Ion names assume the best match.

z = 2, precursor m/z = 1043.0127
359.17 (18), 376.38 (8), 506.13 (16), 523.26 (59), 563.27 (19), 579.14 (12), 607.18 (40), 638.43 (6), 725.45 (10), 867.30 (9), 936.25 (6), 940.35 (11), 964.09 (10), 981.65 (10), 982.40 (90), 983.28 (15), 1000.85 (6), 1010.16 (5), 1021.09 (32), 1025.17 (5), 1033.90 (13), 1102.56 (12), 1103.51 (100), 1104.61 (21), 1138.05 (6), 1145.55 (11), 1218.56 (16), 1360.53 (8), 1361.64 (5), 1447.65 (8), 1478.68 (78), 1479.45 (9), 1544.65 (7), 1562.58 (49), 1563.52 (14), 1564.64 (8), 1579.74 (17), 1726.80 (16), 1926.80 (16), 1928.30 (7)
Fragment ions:
y1	376.38
y2	523.26
y3	638.43
y4	725.45
y6	940.35
y7	1103.51
y8	1218.56
y10	1478.68
y11	1579.74
y12	1726.80
b1	359.17
b2	506.13
b3	607.18
b5	867.30
b6	982.40
b7	1145.55
b9	1360.53
b10	1447.65
b11	1562.58
b11-H2O	1544.65
a3	579.14
precursor-H2O(2+)	1033.90
b6 isotope	983.28
y7 isotope	1104.61
b9 isotope	1361.64
b11 isotope	1563.52
Peptide: (tmt)-EFTPYDYSQSDFK(tmt), 0.99
Modifications: a TMT 6/10/11-plex tag on the N-terminus and a TMT 6/10/11-plex tag on K13; Calculated monoisotopic mass: 2084.0144 Da; Precursor error: -1.7 ppm; Matched intensity: 81%; Bonds covered: 10 of 12; Protein's organism: Homo sapiens; Stretches of unproven order: P4-Y5, S8-Q9

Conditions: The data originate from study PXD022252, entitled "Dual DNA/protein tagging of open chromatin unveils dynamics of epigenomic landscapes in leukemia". The sample analysed here came from Homo sapiens. Conditions of this sample: material: nuclear lysate; extract: streptavidin enrichment of biotin-tagged chromatin proteins. Protease: trypsin. Peptides were fragmented with CID and the spectra were recorded on LTQ Orbitrap. Fragments were measured at unit resolution, so match them within 0.5 m/z.